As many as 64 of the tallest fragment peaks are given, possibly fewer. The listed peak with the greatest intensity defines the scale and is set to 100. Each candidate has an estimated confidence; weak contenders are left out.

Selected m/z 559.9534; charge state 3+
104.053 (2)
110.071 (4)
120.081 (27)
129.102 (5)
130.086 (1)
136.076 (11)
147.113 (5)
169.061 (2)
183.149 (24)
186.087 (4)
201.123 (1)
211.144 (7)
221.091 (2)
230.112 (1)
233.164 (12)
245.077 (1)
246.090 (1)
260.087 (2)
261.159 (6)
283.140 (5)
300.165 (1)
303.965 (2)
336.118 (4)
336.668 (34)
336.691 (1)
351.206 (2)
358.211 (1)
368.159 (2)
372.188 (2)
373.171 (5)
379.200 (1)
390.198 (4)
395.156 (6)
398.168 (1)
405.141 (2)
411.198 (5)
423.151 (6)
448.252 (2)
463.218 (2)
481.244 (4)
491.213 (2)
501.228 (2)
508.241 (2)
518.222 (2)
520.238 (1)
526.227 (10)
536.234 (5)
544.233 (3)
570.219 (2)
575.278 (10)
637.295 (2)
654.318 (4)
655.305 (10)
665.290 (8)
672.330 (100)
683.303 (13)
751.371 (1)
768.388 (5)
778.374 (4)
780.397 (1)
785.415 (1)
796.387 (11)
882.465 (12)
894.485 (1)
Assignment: FLSN(deam)GYIPIPGQQDK, strong, 95%
Monoisotopic mass: 1676.8410 Da
Error: -1.6 ppm
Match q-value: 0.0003
Protein's organism: Mus musculus
Order taken from the database: F1-L2, S3-N4, G11-Q12, Q13-D14
Peak labels: immonium F at 120.08, y(1)-H2O at 129.10, y(1)-NH3 at 130.09, immonium Y at 136.08, y(1) at 147.11, int(IP-CO) at 183.15, int(GQ) at 186.09, int(LS) at 201.12, int(IP) at 211.14, int(GY) at 221.09, a(2) at 233.16, int(SN(deam)G) at 260.09, b(2) at 261.16, int(PGQ) at 283.14, int(N(deam)GY) at 336.12, y(6)²⁺ at 336.67, y(3)-H2O at 372.19, y(3)-NH3 at 373.17, y(3) at 390.20, int(PGQQ) at 411.20, int(SN(deam)GY) at 423.15, b(4) at 463.22, y(4)-NH3 at 501.23, b(5) at 520.24, int(PGQQD) at 526.23, y(5) at 575.28, y(6)-H2O at 654.32, y(6)-NH3 at 655.31, b(6)-H2O at 665.29, y(6) at 672.33, b(6) at 683.30, y(7)-NH3 at 768.39, b(7)-H2O at 778.37, y(7) at 785.42, b(7) at 796.39, y(8) at 882.47

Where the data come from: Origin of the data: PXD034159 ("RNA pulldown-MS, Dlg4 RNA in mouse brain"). The sample was prepared from Mus musculus. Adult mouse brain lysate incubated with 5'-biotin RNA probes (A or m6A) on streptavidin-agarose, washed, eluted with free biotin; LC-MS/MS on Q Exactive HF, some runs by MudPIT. Experimental condition: material: brain lysate; extract: RNA pulldown eluate (biotin elution). The protein sample was treated with trypsin for digestion. Note that the instrument was Q Exactive HF.